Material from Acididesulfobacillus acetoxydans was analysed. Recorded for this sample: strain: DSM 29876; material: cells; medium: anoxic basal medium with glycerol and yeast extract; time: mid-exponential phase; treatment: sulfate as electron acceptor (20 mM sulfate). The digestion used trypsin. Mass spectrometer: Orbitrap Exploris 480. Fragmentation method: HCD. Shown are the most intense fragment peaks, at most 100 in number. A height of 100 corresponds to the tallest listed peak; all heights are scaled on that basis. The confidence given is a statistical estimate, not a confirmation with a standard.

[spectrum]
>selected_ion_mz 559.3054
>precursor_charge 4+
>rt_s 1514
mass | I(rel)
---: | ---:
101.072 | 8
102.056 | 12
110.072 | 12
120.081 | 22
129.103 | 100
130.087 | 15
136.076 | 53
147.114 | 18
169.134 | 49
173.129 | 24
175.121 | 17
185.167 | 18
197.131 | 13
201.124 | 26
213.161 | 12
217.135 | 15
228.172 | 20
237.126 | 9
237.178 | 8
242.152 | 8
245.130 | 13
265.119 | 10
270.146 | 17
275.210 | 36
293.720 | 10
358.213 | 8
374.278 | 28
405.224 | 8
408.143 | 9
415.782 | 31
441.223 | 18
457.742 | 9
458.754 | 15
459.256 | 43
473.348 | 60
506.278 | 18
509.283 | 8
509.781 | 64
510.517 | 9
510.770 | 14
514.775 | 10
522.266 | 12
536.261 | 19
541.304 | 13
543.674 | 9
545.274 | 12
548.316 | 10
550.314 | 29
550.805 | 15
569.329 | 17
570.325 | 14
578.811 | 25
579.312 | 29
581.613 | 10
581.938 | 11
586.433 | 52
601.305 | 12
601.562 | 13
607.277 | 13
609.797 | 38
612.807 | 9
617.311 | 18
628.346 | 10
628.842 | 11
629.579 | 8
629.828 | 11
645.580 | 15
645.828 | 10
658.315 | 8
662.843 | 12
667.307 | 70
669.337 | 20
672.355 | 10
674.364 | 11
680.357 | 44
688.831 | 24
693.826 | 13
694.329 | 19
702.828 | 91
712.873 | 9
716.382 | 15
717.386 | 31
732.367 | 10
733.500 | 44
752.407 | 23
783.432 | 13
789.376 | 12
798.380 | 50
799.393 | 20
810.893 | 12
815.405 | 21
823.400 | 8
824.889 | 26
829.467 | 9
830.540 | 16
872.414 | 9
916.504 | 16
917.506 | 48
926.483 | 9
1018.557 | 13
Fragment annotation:
147.11: y1+
275.21: y2+
374.28: y3+
473.35: y4+
237.18: y4++
586.43: y5+
293.72: y5++
733.50: y6+
415.78: y7++
783.43: y13++
405.22: b3+
506.28: b4+
669.34: b5+
798.38: b6+
926.48: b7+
545.27: b8++
609.80: b9++
667.31: b10++
702.83: b11++
824.89: b13++
129.10: y1-H2O+
130.09: y1-NH3+
245.13: b4-NH3++
536.26: b8-H2O++
658.32: b10-H2O++
693.83: b11-H2O++
872.41: b14-H2O++
358.21: internal PFL
408.14: internal YED
102.06: immonium E
120.08: immonium F
136.08: immonium Y
694.33: b11-H2O++ M+1
Candidate: RFTTYEKYEDAPFLVVKK
How sure: 99%
Also possible: nothing close
Molecular formula: C106H160N24O29 | Monoisotopic mass: 2233.1783 Da | Explained intensity: 45% | Cleavages seen: 15 of 17 | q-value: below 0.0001 | Source protein: Transcriptional repressor NrdR (nrdR, A0A8S0WEE0) | Precursor neutral mass: 2233.192 Da